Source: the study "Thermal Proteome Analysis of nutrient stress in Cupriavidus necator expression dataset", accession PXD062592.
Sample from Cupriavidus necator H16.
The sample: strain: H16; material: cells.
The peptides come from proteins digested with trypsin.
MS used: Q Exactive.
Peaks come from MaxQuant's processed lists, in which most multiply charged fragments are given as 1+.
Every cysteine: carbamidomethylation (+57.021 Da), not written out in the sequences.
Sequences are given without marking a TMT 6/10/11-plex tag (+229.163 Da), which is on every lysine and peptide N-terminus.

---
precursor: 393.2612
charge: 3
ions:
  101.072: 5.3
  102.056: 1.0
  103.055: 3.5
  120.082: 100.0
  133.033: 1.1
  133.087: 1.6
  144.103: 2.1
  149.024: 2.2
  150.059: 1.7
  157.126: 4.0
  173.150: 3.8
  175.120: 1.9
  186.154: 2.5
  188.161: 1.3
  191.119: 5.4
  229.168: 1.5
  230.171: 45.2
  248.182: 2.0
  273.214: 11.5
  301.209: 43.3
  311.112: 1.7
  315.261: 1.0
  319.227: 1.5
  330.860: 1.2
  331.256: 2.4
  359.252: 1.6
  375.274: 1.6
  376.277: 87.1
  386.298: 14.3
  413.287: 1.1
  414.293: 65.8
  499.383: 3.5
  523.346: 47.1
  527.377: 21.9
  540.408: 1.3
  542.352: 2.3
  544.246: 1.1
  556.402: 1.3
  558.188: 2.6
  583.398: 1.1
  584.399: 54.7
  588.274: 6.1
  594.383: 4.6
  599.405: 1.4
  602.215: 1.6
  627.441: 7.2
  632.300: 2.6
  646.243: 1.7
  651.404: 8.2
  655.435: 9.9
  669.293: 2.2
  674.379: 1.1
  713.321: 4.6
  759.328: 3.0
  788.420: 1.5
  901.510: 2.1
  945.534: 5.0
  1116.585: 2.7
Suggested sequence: ALLGAFK (confident, 99%)
Modified residues: only the fixed ones
Chemical formula: C51[13C]8H98N10[15N]2O12
Monoisotopic mass: 1176.7636 Da
Share of listed intensity explained: 85%
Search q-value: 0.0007
Precursor neutral mass: 1176.762 Da
Peaks accounted for: 120.08 (imm. F) | 230.17 (cleaved tag) | 273.21 (a1) | 301.21 (b1) | 359.25 (y1-NH3) | 376.28 (y1) | 386.30 (a2) | 414.29 (b2) | 499.38 (a3) | 523.35 (y2) | 527.38 (b3) | 556.40 (a4) | 584.40 (b4) | 594.38 (y3) | 627.44 (a5) | 651.40 (y4) | 655.44 (b5)